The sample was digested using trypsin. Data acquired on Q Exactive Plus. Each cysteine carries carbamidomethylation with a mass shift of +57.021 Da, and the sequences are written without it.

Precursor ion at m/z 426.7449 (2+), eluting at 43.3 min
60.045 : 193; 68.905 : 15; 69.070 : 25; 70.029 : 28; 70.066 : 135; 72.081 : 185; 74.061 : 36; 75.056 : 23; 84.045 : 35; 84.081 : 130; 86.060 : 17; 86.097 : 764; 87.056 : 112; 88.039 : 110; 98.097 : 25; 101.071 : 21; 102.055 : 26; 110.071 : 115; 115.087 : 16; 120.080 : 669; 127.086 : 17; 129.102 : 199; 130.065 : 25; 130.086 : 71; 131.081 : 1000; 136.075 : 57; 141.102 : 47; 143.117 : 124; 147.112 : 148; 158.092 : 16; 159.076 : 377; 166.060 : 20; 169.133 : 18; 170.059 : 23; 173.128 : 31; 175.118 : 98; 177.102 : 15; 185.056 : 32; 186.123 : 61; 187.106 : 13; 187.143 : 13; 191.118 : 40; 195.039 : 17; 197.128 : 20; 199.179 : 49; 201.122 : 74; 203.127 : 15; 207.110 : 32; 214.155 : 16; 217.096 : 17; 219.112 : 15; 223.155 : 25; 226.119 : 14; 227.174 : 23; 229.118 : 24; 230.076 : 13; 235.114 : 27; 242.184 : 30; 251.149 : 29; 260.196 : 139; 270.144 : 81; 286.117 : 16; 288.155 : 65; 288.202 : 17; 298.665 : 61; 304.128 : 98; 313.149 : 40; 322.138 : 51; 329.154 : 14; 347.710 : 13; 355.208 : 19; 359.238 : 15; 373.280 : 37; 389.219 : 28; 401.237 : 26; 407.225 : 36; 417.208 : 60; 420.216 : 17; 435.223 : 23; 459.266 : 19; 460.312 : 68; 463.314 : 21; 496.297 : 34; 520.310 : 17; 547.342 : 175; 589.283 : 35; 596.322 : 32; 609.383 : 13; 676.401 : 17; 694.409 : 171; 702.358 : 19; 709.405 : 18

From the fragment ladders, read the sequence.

Precursor neutral mass is 851.475 Da (m/z 426.7449, charge state 2+).

y series, read from the C-terminus, beginning at water plus a proton (19.018):
y1 147.112: +128.094 = K
y2 260.196: +113.084 = L/I
y3 373.280: +113.084 = L/I
y4 460.312: +87.032 = S
y5 547.342: +87.030 = S
y6 694.409: +147.067 = F
Gap from the last y ion to MH+: 158.07 = tentatively A + S, or G + T, order unknown

Reading, N- to C-terminus: [158.07 Da]FSSLLK (unresolved stretches are given as masses). Mass does not tell L from I, so L stands for either.

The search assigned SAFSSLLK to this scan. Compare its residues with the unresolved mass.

158.07 Da is SA, whose residues add up to 158.069.
Peptide mass: 851.475 Da (calculated).

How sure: 99%
Peak assignments:
60.045 → a1
84.081 → immonium K-NH3
86.097 → immonium L/I
120.080 → immonium F
129.102 → y1-H2O
130.086 → y1-NH3
131.081 → a2
147.112 → y1
159.076 → b2
173.128 → internal SL-CO
191.118 → internal AF-CO
199.179 → internal LL-CO
201.122 → internal SL
219.112 → internal AF
227.174 → internal LL
242.184 → y2-H2O
260.196 → y2
270.144 → internal SSL-H2O
288.155 → internal SSL
304.128 → internal FSS-H2O
322.138 → internal FSS
347.710 → y6(2+)
373.280 → y3
401.237 → internal SSLL
435.223 → internal FSSL
460.312 → y4
547.342 → y5
676.401 → y6-H2O
694.409 → y6